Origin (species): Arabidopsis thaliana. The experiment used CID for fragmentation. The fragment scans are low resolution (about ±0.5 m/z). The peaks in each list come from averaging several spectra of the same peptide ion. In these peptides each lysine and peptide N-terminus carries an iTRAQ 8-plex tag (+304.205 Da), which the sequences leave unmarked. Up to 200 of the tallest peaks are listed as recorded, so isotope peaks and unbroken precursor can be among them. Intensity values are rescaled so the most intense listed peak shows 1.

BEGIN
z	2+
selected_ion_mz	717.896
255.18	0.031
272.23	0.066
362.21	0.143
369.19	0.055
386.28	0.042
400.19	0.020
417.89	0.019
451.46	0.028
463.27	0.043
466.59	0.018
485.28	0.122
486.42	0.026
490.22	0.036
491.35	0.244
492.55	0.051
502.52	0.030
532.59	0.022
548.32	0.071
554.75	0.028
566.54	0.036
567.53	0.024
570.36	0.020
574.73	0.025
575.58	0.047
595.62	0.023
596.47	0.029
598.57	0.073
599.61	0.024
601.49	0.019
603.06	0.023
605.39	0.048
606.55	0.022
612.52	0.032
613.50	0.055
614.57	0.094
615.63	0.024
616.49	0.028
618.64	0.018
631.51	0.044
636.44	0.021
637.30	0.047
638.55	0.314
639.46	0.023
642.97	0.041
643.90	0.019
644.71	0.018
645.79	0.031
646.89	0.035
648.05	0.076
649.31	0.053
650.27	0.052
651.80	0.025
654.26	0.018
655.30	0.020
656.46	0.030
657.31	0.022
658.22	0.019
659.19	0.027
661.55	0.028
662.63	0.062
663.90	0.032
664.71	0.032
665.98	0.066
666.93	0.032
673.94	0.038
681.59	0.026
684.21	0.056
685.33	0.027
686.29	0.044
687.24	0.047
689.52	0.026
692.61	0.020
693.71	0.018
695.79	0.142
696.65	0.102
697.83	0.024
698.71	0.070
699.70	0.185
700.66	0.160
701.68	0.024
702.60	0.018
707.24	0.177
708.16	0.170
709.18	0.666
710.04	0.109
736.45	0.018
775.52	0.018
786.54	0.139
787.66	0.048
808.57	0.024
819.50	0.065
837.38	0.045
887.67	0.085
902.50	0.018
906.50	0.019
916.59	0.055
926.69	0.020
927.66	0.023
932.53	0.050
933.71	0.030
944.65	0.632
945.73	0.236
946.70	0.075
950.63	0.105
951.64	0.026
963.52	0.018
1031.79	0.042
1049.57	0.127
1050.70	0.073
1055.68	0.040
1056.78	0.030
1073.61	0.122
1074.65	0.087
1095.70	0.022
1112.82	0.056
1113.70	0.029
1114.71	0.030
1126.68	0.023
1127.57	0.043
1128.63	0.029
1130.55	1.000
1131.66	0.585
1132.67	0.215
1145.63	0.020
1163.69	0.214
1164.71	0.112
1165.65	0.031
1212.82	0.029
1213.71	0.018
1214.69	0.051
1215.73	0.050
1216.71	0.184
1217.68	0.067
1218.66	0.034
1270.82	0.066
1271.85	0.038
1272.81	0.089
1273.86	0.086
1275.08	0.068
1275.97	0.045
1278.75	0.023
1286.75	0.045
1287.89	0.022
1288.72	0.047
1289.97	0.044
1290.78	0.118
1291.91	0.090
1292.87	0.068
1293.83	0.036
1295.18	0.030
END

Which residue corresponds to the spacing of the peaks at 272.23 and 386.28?
With a residue mass of 114.04, asparagine (N) matches the gap of 114.05.

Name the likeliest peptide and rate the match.
#1 GEGTSTIVNPR	0.99

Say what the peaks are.
y2 272.23, b1 362.21, y3 386.28, a2 463.27, y4 485.28, y4 isotope 486.42, b2 491.35, b2 isotope 492.55, b3 548.32, b4 649.31, y6 699.70, prec-H2O^2 709.18, b5 736.45, y7 786.54, y7 isotope 787.66, b6-H2O 819.50, y8 887.67, b7-H2O 932.53, b7-H2O isotope 933.71, y9 944.65, y9 isotope 945.73, b7 950.63, b7 isotope 951.64, b8 1049.57, b8 isotope 1050.70, y10 1073.61, y10 isotope 1074.65, b9 1163.69, b9 isotope 1164.71

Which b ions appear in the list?
b1, b2, b3, b4, b5, b7, b8 and b9.

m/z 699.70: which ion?
The m/z 699.70 peak is y6, meaning the last 6 residues (TIVNPR), charge 1+.

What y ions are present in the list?
y2, y3, y4, y6, y7, y8, y9 and y10.

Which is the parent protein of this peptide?
Cell division protein FtsZ homolog 2-1, chloroplastic (FTSZ2-1, O82533), residues 85 to 95.